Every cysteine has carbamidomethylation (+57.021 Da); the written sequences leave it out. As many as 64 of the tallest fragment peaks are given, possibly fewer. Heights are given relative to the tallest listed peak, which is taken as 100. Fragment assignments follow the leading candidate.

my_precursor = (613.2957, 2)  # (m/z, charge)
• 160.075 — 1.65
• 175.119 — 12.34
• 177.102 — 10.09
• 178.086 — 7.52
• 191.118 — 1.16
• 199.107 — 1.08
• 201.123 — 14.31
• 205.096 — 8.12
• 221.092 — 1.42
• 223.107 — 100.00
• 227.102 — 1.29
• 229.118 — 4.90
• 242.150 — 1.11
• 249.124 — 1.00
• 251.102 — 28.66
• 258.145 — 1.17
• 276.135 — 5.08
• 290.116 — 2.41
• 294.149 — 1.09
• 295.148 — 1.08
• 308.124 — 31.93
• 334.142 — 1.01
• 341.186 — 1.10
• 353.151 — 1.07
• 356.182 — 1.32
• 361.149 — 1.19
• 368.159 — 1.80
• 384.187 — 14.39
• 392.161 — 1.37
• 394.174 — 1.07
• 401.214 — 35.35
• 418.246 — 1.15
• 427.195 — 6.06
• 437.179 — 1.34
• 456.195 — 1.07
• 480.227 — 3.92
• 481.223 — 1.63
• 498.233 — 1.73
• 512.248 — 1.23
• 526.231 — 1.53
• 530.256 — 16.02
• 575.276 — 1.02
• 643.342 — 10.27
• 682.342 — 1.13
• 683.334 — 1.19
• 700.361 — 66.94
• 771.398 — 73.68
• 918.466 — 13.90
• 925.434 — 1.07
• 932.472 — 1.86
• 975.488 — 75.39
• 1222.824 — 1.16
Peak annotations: 175.119 -> y1; 177.102 -> internal GF-CO; 199.107 -> internal EP-CO; 205.096 -> internal GF; 221.092 -> internal YG; 223.107 -> a2; 227.102 -> internal EP; 242.150 -> internal AGL; 251.102 -> b2; 276.135 -> internal GFA; 290.116 -> b3-H2O; 308.124 -> b3; 368.159 -> internal YGF; 384.187 -> y3-NH3; 401.214 -> y3; 437.179 -> b4-H2O; 498.233 -> a5; 512.248 -> y4-H2O; 526.231 -> b5; 530.256 -> y4; 643.342 -> y5; 683.334 -> y6-NH3; 700.361 -> y6; 771.398 -> y7; 918.466 -> y8; 975.488 -> y9
Possible identities: {"SYGFAGLEPER": 0.99}
Mods: none
Monoisotopic mass: 1224.5775 Da
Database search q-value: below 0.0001
Precursor neutral mass: 1224.577 Da

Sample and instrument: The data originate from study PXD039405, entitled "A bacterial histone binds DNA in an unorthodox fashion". The sample: organism: Bdellovibrio bacteriovorus; material: cells; extract: whole cell extract; method: Q Exactive, HCD, 120 min gradient. Peptides were generated by digestion with trypsin. Fragmentation: HCD.